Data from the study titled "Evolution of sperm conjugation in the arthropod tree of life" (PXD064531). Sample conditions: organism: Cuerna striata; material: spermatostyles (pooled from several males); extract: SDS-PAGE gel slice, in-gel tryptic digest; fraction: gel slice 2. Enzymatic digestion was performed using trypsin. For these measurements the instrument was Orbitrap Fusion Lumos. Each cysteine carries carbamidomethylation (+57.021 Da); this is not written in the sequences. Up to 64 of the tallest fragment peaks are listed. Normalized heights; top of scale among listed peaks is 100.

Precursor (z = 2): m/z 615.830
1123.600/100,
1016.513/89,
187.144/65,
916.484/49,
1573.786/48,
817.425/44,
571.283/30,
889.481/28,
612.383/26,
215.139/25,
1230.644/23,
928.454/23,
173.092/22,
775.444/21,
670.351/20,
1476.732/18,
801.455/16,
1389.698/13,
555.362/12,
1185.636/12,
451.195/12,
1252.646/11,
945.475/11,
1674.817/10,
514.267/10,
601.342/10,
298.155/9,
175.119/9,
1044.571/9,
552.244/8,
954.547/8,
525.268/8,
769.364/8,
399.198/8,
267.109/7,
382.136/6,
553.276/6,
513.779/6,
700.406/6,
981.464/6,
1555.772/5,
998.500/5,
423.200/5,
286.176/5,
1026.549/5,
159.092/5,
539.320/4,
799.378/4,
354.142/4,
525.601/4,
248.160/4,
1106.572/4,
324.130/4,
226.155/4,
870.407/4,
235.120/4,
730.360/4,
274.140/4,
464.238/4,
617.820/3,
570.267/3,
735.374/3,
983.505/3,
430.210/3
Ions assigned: y2 at 248.160, y4 at 514.267, y5 at 571.283, y6 at 670.351, y7 at 817.425, y8 at 945.475, y9 at 1016.513, b2 at 215.139, b3 at 286.176, b9 at 983.505, y5-H2O at 553.276, y8-NH3 at 928.454, y8-H2O^2+ at 464.238, y9-H2O at 998.500, a2 at 187.144, precursor at 1230.644, int GHE at 324.130, int VGHE at 423.200
Candidate peptides:
  TIAQFVGHETK, probability 99%
PTMs: none
Bonds covered: 7 of 10
Source protein: Mitochondrial carrier protein (g.8262, A0A1B6GB83)
Order not fixed by the main ion series: T1-I2, H8-E9, T10-K11
Likely also present: TATPSHEPHNYGPAVLR, charge 3, m/z 616.31; its peaks: b2 at 173.092, y1 at 175.119, b3 at 274.140, y5 at 555.362, y6 at 612.383, y7 at 775.444, y9 at 1026.549, y10 at 1123.600, y11 at 1252.646, y12 at 1389.698, y13 at 1476.732, y14 at 1573.786